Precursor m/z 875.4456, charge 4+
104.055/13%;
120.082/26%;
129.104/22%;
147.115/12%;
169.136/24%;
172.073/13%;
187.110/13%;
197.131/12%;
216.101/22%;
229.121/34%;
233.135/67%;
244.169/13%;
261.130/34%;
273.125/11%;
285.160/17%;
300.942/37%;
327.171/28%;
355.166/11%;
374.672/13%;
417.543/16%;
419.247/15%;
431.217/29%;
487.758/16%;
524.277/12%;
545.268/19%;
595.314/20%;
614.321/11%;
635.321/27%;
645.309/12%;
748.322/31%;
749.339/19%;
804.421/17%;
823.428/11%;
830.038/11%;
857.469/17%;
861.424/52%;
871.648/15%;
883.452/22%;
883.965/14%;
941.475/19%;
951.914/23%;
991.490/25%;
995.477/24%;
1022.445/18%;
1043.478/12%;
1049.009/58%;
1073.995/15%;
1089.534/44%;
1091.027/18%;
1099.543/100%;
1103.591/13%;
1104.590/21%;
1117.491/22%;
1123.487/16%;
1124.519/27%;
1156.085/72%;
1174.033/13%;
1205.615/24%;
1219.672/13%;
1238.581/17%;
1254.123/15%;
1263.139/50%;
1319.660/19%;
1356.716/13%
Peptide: M(ox)LSQSQGLIDVLTDTDFFDHKETLLSEFPR - 0.90
Mods: oxidation on M1
Theoretical neutral mass: 3497.7025 Da
Matched intensity: 56%
Backbone bonds with an ion: 14 of 29
Ions assigned:
1099.54	y18 2+
1156.09	y19 2+
233.14	a2
1049.01	y17 2+
861.42	b8
1263.14	y21 2+
1089.53	b10
261.13	b2
229.12	int ID
748.32	b7
431.22	int LTDT
635.32	y5
120.08	immonium F
991.49	y16 2+
1205.62	y20 2+
883.45	y14 2+
216.10	int SQ
1319.66	y22 2+
1091.03	y18-NH3 2+
419.25	y3
1254.12	y21-H2O 2+
1356.72	y11
104.06	immonium M
1219.67	y10
197.13	b2-CH4SO

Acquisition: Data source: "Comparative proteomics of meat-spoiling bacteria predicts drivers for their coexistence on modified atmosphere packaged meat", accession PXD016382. The sample: material: bacterial cells; medium: meat simulation medium; time: exponential growth phase. The sample was digested using trypsin. The instrument was Q Exactive HF-X, and the fragmentation method was HCD.